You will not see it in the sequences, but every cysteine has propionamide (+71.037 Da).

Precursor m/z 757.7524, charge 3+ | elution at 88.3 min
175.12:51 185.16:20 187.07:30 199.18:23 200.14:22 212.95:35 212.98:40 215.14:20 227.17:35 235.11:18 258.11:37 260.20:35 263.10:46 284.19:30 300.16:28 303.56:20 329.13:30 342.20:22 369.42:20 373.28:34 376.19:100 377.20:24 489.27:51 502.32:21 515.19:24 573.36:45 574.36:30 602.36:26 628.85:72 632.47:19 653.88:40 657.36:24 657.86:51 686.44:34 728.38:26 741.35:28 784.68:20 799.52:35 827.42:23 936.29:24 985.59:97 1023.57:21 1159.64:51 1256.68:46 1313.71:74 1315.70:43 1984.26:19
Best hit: FDILIADAVGPCGELLAELLK
Confidence: 90%
Calculated monoisotopic mass: 2270.2232 Da; Mass error: +5.4 ppm; Explained intensity: 63%; Cleavages seen: 14 of 20; Residues whose order the peaks leave open: F1-D2, A6-V9, G13-E14, L20-K21
Identified fragments:
  187.07 internal-AD
  199.18 internal-IL-CO
  227.17 internal-IL
  235.11 a(2)
  258.11 internal-ADA
  260.20 y(2)
  263.10 b(2)
  300.16 internal-IAD
  329.13 internal-GPC
  342.20 internal-DIL
  373.28 y(3)
  376.19 b(3)
  489.27 b(4)
  502.32 y(4)
  573.36 y(5)
  574.36 a(5)
  602.36 b(5)
  628.85 y(11)(2+)
  657.36 y(12)(2+)
  686.44 y(6)
  799.52 y(7)
  985.59 y(9)
  1159.64 y(10)
  1256.68 y(11)
  1313.71 y(12)

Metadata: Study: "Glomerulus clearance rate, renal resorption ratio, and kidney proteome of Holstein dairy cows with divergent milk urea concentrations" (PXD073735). Organism(s): Bos taurus. Conditions of this sample: strain: German Holstein; material: kidney cortex and medulla; medium: total mixed ration, 15% crude protein. The peptides come from proteins digested with trypsin. Instrument of acquisition: Q Exactive HF.